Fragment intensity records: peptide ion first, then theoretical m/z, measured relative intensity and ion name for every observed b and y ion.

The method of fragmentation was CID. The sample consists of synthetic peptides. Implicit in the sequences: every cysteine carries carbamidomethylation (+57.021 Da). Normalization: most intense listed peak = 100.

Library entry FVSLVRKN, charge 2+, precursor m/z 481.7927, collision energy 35
358.724; 100 [y6++]
716.441; 94 [y6+]
516.325; 51 [y4+]
417.257; 34 [y3+]
247.144; 19 [b2+]
408.259; 18 [y7++]
629.409; 16 [y5+]
334.176; 10 [b3+]
447.260; 7 [b4+]
258.666; 4 [y4++]
546.329; 4 [b5+]
315.208; 3 [y5++]
815.510; 1 [y7+]

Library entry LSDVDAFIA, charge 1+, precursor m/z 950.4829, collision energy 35
861.435; 100 [b8+]
748.351; 59 [b7+]
601.283; 7 [b6+]
530.246; 5 [b5+]
635.340; 5 [y6+]

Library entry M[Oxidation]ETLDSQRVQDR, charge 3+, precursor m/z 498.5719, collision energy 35
609.315; 100 [y10++]
444.736; 58 [y7++]
558.791; 25 [y9++]
277.085; 16 [b2+]
673.837; 16 [y11++]
259.140; 12 [y4++]
502.249; 6 [y8++]
606.244; 6 [b5+]
337.191; 4 [y5++]
378.133; 4 [b3+]
401.220; 4 [y6++]
489.221; 4 [b8++]
660.298; 4 [b11++]
175.119; 3 [y1+]
418.204; 3 [y3+]
517.273; 1 [y4+]

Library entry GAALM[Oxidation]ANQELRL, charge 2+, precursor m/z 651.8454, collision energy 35
586.298; 100 [b11++]
843.468; 33 [y7+]
552.298; 28 [y9++]
288.203; 24 [y2+]
990.504; 24 [y8+]
530.330; 22 [y4+]
772.431; 22 [y6+]
1015.488; 21 [b10+]
587.816; 17 [y10++]
401.287; 13 [y3+]
531.260; 12 [b6+]
773.361; 12 [b8+]
460.222; 9 [b5+]
623.335; 7 [y11++]
658.388; 7 [y5+]
902.404; 7 [b9+]
313.187; 4 [b4+]
495.755; 4 [y8++]
1103.588; 4 [y9+]
200.103; 2 [b3+]

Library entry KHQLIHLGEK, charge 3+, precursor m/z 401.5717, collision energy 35
537.806; 100 [y9++]
528.801; 23 [b9++]
379.227; 12 [b6++]
446.261; 7 [y4+]
292.164; 6 [y5++]
464.280; 5 [b8++]
469.277; 5 [y8++]
583.320; 5 [y5+]
147.113; 4 [y1+]
809.488; 4 [y7+]
266.161; 3 [b2+]
333.177; 3 [y3+]
310.698; 2 [b5++]
435.769; 2 [b7++]
348.706; 1 [y6++]
507.304; 1 [b4+]
620.388; 1 [b5+]
696.404; 1 [y6+]
937.547; 1 [y8+]